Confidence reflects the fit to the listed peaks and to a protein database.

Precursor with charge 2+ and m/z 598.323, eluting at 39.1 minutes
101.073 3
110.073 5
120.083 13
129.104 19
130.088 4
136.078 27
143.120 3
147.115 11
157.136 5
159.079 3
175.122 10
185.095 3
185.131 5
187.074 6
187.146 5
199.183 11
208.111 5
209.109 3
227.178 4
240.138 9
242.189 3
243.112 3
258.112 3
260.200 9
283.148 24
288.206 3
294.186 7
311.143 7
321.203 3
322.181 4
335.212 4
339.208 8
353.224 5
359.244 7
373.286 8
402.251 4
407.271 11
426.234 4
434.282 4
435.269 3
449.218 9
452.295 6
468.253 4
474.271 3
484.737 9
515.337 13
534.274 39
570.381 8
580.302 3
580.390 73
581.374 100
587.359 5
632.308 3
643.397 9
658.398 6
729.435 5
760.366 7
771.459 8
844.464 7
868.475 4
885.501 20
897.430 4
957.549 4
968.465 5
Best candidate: YFNQQGVAIR (prob. 0.99)
Mods: none
Chemical formula: C54H82N16O15
Share of listed intensity explained: 23%
Bond coverage: 7 of 9
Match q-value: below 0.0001
Precursor neutral mass: 1194.631 Da
Interpreted peaks: 175.122 is y1 +R, 288.206 is y2 +I, 359.244 is y3 +A, 515.337 is y5 +GV, 643.397 is y6 +Q, 771.459 is y7 +Q, 885.501 is y8 +N, 311.143 is b2 +YF, 868.475 is y8-NH3, 283.148 is a2, 101.073 is Q immonium, 120.083 is F immonium, 136.078 is Y immonium

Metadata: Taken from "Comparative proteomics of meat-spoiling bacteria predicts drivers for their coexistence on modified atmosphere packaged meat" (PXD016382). The sample: material: bacterial cells; medium: meat simulation medium; time: exponential growth phase. Protease: trypsin. Mass spectrometer Q Exactive HF-X, fragmentation HCD.